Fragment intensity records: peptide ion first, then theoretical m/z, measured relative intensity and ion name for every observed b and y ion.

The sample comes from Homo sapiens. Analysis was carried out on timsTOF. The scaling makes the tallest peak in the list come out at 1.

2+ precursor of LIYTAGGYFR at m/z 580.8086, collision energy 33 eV
227.175(0.44) [b2+]
390.239(0.24) [b3+]
485.251(0.38) [y3+]
491.286(0.10) [b4+]
542.272(0.49) [y4+]
562.324(0.18) [b5+]
599.294(0.86) [y5+]
670.331(0.89) [y6+]
771.378(1.00) [y7+]
934.442(0.53) [y8+]
1047.526(0.10) [y9+]

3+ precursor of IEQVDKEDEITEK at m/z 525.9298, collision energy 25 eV
243.134(0.31) [b2+]
371.193(0.20) [b3+]
377.203(0.23) [y3+]
479.230(0.35) [b8++]
490.287(0.14) [y4+]
496.251(0.36) [y8++]
543.751(0.47) [b9++]
553.764(0.51) [y9++]
585.288(0.43) [b5+]
603.298(0.38) [y10++]
619.330(0.31) [y5+]
667.328(1.00) [y11++]
713.383(0.13) [b6+]
715.338(0.22) [b12++]
731.849(0.37) [y12++]
734.357(0.18) [y6+]
842.425(0.12) [b7+]
957.452(0.26) [b8+]
991.494(0.24) [y8+]
1086.495(0.10) [b9+]
1205.590(0.21) [y10+]

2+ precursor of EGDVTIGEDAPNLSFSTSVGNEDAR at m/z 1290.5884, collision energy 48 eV
361.183(0.66) [y3+]
502.214(0.92) [b5+]
661.290(0.67) [y6+]
987.427(1.00) [b10+]
1593.750(0.38) [y15+]

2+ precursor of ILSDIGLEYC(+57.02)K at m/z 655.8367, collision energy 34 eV
227.175(0.67) [b2+]
307.143(0.61) [y2+]
314.207(0.45) [b3+]
429.234(0.47) [b4+]
470.207(0.34) [y3+]
542.318(0.60) [b5+]
599.249(0.50) [y4+]
599.340(0.23) [b6+]
712.333(0.28) [y5+]
712.424(0.27) [b7+]
769.355(1.00) [y6+]
841.467(0.16) [b8+]
882.439(0.26) [y7+]
997.466(0.14) [y8+]
1084.498(0.84) [y9+]
1197.582(0.61) [y10+]

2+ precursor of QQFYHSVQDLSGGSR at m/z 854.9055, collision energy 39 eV
376.194(1.00) [y4+]
576.310(0.62) [y6+]
704.315(0.77) [b5+]
819.396(0.84) [y8+]
918.464(0.26) [y9+]
1005.496(0.62) [y10+]
1133.501(0.58) [b9+]
1142.555(0.64) [y11+]

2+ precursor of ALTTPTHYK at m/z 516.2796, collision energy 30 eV
286.176(0.26) [b3+]
310.176(0.18) [y2+]
447.235(0.32) [y3+]
548.283(0.24) [y4+]
645.336(1.00) [y5+]
722.383(0.29) [b7+]
746.383(0.27) [y6+]
847.431(0.64) [y7+]
885.446(0.06) [b8+]
960.515(0.10) [y8+]

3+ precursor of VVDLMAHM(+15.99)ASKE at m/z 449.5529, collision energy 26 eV
276.155(0.51) [y2+]
314.171(0.48) [b3+]
395.182(0.59) [y7++]
460.702(0.84) [y8++]
517.244(1.00) [y9++]
574.757(0.73) [y10++]
581.260(0.76) [y5+]
624.292(0.63) [y11++]
718.319(0.35) [y6+]
789.356(0.51) [y7+]
1033.480(0.25) [y9+]
1148.507(0.30) [y10+]